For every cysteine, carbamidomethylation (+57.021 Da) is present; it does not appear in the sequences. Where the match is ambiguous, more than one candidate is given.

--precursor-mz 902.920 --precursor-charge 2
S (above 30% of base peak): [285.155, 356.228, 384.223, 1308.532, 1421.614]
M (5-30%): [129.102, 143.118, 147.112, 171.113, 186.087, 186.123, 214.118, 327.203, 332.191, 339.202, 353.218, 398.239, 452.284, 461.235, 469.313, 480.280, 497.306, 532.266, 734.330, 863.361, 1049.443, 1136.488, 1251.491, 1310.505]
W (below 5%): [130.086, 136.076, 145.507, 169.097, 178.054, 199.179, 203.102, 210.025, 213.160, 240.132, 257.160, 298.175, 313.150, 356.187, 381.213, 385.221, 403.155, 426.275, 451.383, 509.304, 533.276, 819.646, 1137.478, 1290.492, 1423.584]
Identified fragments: 147.112 -> y1 +K | 332.191 -> y3 +GQ | 461.235 -> y4 +E | 532.266 -> y5 +A | 734.330 -> y7 +SD | 863.361 -> y8 +E | 1049.443 -> y9 +W | 1136.488 -> y10 +S | 1308.532 -> y12 +GD | 1421.614 -> y13 +L | 171.113 -> b2 +VA | 285.155 -> b3 +N | 384.223 -> b4 +V | 497.306 -> b5 +L | 129.102 -> y1-H2O | 130.086 -> y1-NH3 | 480.280 -> b5-NH3 | 143.118 -> a2 | 257.160 -> a3 | 356.228 -> a4 | 469.313 -> a5 | 186.087 -> AN internal | 186.123 -> NV-CO internal | 213.160 -> VL internal | 214.118 -> NV internal | 327.203 -> NVL internal | 398.239 -> ANVL internal
Best hit: VANVLGDSWESDAEGQK - 0.99
PTMs: none | Formula: C76H117N21O30 | Monoisotopic mass: 1803.8275 Da | Bonds covered: 12 of 16 | Source protein: Dynein heavy chain, cytoplasmic (dhcA, P34036) | Stretches of unproven order: V1-A2, G6-D7, S11-D12, G15-Q16

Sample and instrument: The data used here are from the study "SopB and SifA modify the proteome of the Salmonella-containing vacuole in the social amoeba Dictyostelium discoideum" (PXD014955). Species listed for the study: Dictyostelium discoideum and Salmonella enterica subsp. enterica serovar Typhimurium str. 14028S. The study asks how the Salmonella Typhimurium effectors SopB and SifA remodel the Salmonella-containing vacuole in the amoeba Dictyostelium discoideum. Fractions enriched in the vacuoles were isolated from amoebae infected with wild-type, sopB or sifA bacteria and analysed by gel-fractionated shotgun proteomics. Experimental condition: fraction: gel slice 1. Digestion of the proteins employed trypsin. Fragmentation by HCD; spectra measured on Q Exactive.